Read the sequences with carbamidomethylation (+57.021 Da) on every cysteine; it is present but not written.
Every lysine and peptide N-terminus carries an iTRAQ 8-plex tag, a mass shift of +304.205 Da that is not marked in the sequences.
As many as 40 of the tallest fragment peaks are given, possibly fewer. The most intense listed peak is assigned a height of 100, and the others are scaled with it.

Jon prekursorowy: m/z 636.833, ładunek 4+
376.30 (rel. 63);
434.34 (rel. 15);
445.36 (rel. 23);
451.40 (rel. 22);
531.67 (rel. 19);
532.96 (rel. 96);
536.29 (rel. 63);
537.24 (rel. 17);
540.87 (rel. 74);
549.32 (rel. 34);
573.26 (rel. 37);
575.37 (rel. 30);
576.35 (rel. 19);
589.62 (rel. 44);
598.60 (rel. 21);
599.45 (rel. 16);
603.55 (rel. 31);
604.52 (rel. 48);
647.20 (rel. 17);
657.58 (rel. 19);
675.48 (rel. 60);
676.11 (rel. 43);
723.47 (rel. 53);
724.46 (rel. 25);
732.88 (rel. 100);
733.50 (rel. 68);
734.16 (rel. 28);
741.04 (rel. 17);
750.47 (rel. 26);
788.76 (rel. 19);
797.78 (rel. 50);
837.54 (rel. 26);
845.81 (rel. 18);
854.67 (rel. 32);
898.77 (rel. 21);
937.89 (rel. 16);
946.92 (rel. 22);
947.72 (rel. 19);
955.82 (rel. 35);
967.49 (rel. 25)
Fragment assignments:
m/z 575.37: y5
m/z 532.96: y7^2
m/z 589.62: y8^2
m/z 647.20: y9^2
m/z 675.48: y10^2
m/z 732.88: y11^2
m/z 797.78: y12^2
m/z 854.67: y13^2
m/z 955.82: y15^2
m/z 376.30: b1
m/z 536.29: b2
m/z 750.47: b4
m/z 837.54: b5
m/z 741.04: b11^2
m/z 537.24: b2 13C
Rank 1: ACVDSNEN(deam)GDLGKSTVLR [95%]
Mods: deamidation on N8 | Elemental formula: C91[13C]14H178N30[15N]2O38S | Theoretical neutral mass: 2543.3111 Da | Share of listed intensity explained: 48% | Bonds covered: 12 of 17 | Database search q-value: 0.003 | Protein match: Tripeptidyl-peptidase 2 (Tpp2, Q64560) | Location: 208-225 | Neutral mass: 2543.303 Da | Stretches of unproven order: G12-K13, S14-R18

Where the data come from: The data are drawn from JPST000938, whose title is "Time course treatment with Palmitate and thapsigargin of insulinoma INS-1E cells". The sample material stems from Rattus rattus. Rat INS-1E insulinoma cells were treated with palmitate or thapsigargin over a time course (0, 4, 16, 24 h) in biological duplicate, each set labelled with iTRAQ 8-plex. The study maps the beta-cell proteome response to lipotoxicity and ER stress. The sample: material: INS-1E insulinoma cells; strain: INS-1E. The proteins underwent trypsin digestion. Instrument: LTQ Orbitrap Velos (fragmentation by CID). MS2 resolution: low (0.5 m/z tolerance).